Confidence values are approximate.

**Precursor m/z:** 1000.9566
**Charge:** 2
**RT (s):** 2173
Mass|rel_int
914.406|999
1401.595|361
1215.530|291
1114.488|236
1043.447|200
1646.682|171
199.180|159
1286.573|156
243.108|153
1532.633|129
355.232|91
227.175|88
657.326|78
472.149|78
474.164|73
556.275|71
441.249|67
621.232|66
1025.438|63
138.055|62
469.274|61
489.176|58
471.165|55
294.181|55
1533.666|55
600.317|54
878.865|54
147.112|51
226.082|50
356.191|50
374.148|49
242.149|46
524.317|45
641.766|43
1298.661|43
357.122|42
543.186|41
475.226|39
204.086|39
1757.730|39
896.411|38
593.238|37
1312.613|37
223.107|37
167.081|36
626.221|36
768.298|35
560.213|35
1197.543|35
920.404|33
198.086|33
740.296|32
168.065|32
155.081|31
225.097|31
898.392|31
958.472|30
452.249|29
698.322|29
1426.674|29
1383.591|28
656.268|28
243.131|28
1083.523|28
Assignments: 147.112 y_1 +K | 294.181 y_2 +F | 441.249 y_3 +F | 556.275 y_4 +D | 657.326 y_5 +T | 914.406 y_7 +PC[Carbamidomethyl] | 1043.447 y_8 +E | 1114.488 y_9 +A | 1215.530 y_10 +T | 1286.573 y_11 +A | 1401.595 y_12 +D | 1532.633 y_13 +M | 1646.682 y_14 +N | 227.175 b_2 +LI | 355.232 b_3 +Q | 469.274 b_4 +N | 600.317 b_5 +M | 958.472 b_9 | 1025.438 y_8-H2O | 1383.591 y_12-H2O | 1757.730 y_15-NH3 | 878.865 y_15-H2O 2+ | 452.249 b_4-NH3 | 698.322 b_6-NH3 | 199.180 a_2 | 242.149 int. IQ | 243.108 int. QN | 356.191 int. IQN | 374.148 int. QNM | 474.164 int. PC[Carbamidomethyl]TD | 489.176 int. QNMD | 621.232 int. PC[Carbamidomethyl]TDF | 768.298 int. PC[Carbamidomethyl]TDFF
ID: LIQNMDATAEPC[Carbamidomethyl]TDFFK
Chance of being right: 99%
Mods: carbamidomethylation on C12
Elemental formula: C87H133N21O29S2
Cleavages seen: 14 of 16
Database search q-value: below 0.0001
Residues whose order the peaks leave open: P11-C12

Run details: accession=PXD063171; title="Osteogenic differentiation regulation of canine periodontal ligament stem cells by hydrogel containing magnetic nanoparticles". The analysed material came from Canis lupus lupus. Proteins extracted in urea/TEAB with protease inhibitor (EasyPep kit), reduced with TCEP, alkylated with iodoacetamide, digested 3 h, cleaned up, dried and resuspended in 0.1% formic acid; analysed on a Q Exactive. Sample conditions: material: periodontal ligament stem cells. The digest was prepared with trypsin. Spectra from Q Exactive.